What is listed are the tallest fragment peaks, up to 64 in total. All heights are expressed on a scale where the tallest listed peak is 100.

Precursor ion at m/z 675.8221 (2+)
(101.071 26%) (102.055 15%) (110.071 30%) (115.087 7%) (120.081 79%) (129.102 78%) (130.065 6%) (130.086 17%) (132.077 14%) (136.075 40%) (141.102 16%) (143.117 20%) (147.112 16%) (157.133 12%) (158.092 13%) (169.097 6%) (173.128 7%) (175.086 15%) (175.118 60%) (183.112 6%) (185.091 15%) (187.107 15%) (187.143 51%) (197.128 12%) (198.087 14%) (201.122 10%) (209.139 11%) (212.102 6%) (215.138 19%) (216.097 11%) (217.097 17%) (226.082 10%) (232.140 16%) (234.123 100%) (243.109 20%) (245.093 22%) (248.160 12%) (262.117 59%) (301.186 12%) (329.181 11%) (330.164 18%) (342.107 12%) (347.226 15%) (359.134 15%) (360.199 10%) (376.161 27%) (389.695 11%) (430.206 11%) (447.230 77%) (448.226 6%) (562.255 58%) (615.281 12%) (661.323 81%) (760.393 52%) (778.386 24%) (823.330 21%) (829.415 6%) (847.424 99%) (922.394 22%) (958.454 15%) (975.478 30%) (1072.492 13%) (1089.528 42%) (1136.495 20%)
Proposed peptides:
1. TIDVVC(cam)TSE(cam)NR 70%
Neutral mass: 1349.630 Da
Assigned peaks:
(101.071 26%)[?] (102.055 15%)[?] (110.071 30%)[?] (115.087 7%)[?] (120.081 79%)[?] (129.102 78%)[?] (130.065 6%)[?] (130.086 17%)[?] (132.077 14%)[?] (136.075 40%)[?] (141.102 16%)[?] (143.117 20%)[?] (147.112 16%)[?] (157.133 12%)[?] (158.092 13%)[y1-NH3] (169.097 6%)[?] (173.128 7%)[?] (175.086 15%)[?] (175.118 60%)[y1] (183.112 6%)[?] (185.091 15%)[?] (187.107 15%)[?] (187.143 51%)[a2] (197.128 12%)[b2-H2O] (198.087 14%)[?] (201.122 10%)[?] (209.139 11%)[?] (212.102 6%)[?] (215.138 19%)[b2] (216.097 11%)[?] (217.097 17%)[?] (226.082 10%)[?] (232.140 16%)[?] (234.123 100%)[?] (243.109 20%)[?] (245.093 22%)[?] (248.160 12%)[?] (262.117 59%)[?] (301.186 12%)[?] (329.181 11%)[?] (330.164 18%)[b3] (342.107 12%)[?] (347.226 15%)[?] (359.134 15%)[?] (360.199 10%)[?] (376.161 27%)[?] (389.695 11%)[?] (430.206 11%)[?] (447.230 77%)[?] (448.226 6%)[?] (562.255 58%)[y4] (615.281 12%)[?] (661.323 81%)[?] (760.393 52%)[?] (778.386 24%)[?] (823.330 21%)[y6] (829.415 6%)[?] (847.424 99%)[?] (922.394 22%)[y7] (958.454 15%)[?] (975.478 30%)[?] (1072.492 13%)[?] (1089.528 42%)[?] (1136.495 20%)[y9]

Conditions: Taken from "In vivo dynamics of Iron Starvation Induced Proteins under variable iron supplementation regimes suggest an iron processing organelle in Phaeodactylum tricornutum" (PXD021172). Species of origin: Phaeodactylum tricornutum. Proteolysis was carried out with trypsin. Instrument | Q Exactive Plus.